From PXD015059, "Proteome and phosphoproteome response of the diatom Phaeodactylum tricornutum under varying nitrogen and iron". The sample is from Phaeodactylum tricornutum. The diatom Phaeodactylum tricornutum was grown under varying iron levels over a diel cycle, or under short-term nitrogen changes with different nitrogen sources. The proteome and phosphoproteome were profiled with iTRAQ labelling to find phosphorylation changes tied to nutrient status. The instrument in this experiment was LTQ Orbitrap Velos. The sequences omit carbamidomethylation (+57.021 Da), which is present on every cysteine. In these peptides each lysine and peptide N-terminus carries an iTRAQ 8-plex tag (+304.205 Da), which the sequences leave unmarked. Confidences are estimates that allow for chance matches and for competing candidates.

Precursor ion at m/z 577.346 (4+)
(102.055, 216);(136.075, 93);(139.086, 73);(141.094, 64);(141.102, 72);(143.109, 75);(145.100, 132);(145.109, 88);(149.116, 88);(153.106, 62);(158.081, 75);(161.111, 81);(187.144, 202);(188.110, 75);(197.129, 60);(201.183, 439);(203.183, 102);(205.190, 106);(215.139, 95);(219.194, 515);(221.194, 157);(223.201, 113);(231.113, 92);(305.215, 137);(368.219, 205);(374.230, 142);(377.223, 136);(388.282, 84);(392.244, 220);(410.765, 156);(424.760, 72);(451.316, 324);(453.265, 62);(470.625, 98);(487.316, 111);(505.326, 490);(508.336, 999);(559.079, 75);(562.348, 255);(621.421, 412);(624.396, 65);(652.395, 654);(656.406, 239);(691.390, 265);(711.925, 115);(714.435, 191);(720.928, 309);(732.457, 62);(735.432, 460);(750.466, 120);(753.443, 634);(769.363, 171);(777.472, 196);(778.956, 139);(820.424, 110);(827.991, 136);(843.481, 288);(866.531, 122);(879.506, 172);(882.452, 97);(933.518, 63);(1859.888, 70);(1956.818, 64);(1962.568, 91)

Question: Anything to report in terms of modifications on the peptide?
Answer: No modification to report.

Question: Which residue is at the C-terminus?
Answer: Lysine, written K.

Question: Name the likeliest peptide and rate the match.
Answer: SLFTIEKEELGK (near certain, 99%)

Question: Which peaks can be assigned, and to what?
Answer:
102.055 imm(E)
187.144 internal TI-CO
197.129 internal TI-H2O
215.139 internal TI
305.215 whole tag
392.244 b1
451.316 y1
487.316 b2-H2O
505.326 b2
508.336 y2
562.348 internal EK
621.421 y3
624.396 a3
652.395 b3
656.406 y6(2+)
691.390 internal EKE
711.925 y7-H2O(2+)
714.435 b7(2+)
720.928 y7(2+)
732.457 y4-H2O
735.432 b4-H2O
750.466 y4
753.443 b4
777.472 y8(2+)
778.956 b8(2+)
820.424 internal EKEE
827.991 y9(2+)
843.481 b9(2+)
866.531 b5
879.506 y5

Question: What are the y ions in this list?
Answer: y1, y2, y3, y4, y5, y6, y7, y8 and y9.

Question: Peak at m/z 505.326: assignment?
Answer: The signal at m/z 505.326 is annotated b2: the first 2 residues (SL), charge 1+.

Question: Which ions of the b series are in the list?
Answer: b1, b2, b3, b4, b5, b7, b8 and b9.